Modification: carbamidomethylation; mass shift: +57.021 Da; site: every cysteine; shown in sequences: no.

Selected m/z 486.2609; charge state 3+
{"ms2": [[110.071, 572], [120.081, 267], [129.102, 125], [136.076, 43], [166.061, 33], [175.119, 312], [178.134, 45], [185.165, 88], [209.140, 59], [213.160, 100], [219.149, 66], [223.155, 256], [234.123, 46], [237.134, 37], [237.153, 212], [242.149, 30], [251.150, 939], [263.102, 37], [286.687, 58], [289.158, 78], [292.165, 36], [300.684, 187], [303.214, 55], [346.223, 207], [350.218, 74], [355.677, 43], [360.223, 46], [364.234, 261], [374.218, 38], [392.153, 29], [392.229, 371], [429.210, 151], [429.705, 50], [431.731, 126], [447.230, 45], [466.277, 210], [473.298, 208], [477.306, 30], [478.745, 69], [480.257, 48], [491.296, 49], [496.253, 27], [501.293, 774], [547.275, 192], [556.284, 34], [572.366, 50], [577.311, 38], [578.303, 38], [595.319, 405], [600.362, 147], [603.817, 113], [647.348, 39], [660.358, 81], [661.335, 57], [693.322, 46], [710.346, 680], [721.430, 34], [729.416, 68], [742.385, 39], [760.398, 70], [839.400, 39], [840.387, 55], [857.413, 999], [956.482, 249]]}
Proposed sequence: HLLHVFDEYKR - 99%
Error: -1.0 ppm; Intensity explained: 83%
Labelled peaks:
| m/z | ion |
|---|---|
| 857.413 | y6 |
| 251.150 | b2 |
| 501.293 | b4 |
| 710.346 | y5 |
| 110.071 | immonium H |
| 595.319 | y4 |
| 175.119 | y1 |
| 120.081 | immonium F |
| 364.234 | b3 |
| 223.155 | a2 |
| 956.482 | y7 |
| 466.277 | y3 |
| 473.298 | a4 |
| 346.223 | b3-H2O |
| 547.275 | y8²⁺ |
| 300.684 | b5²⁺ |
| 429.210 | y6²⁺ |
| 600.362 | b5 |
| 431.731 | b7²⁺ |
| 603.817 | y9²⁺ |
| 660.358 | y10²⁺ |
| 289.158 | y4-H2O²⁺ |
| 350.218 | int. LHV |
| 478.745 | y7²⁺ |
| 729.416 | b6-H2O |
| 209.140 | int. HV-CO |
| 303.214 | y2 |
| 840.387 | y6-NH3 |
| 572.366 | a5 |
| 480.257 | p-H2O³⁺ |
| 693.322 | y5-NH3 |
| 355.677 | y5²⁺ |
| 136.076 | immonium Y |
| 839.400 | y6-H2O |
| 577.311 | y4-H2O |
| 374.218 | b6²⁺ |
| 263.102 | int. FD |
| 237.134 | int. HV |
| 292.165 | int. YK |
| 496.253 | b8²⁺ |

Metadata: Organism of origin: Homo sapiens. Fragmented using HCD.